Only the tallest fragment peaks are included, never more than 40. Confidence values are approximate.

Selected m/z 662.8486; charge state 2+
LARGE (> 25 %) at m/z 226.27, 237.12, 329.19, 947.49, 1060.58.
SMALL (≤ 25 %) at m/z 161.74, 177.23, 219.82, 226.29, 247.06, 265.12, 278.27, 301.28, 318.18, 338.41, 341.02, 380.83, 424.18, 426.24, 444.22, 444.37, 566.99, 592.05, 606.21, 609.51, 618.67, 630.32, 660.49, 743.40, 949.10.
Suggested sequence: TYIGFLSVN(+0.98)GPR - 99%
Bond coverage: 6 of 11 | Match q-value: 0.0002 | Protein match: DNA-directed RNA polymerase subunit alpha (rpoA, Q8HUH2) | Position in protein: 120-131 | Taxon: Chlamydomonas reinhardtii | Neutral mass: 1323.683 Da
Peaks accounted for: 237.12: a2; 265.12: b2; 318.18: internal IGF; 329.19: y3; 444.22: y4; 630.32: y6; 743.40: y7; 947.49: y9; 1060.58: y10

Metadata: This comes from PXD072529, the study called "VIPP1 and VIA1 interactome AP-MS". The study's record names Synechocystis sp. PCC 6803 and Chlamydomonas reinhardtii. Experimental condition: extract: co-immunoprecipitation eluate, in-gel trypsin digest. Proteolysis was carried out with trypsin. MS/MS fragmentation: HCD.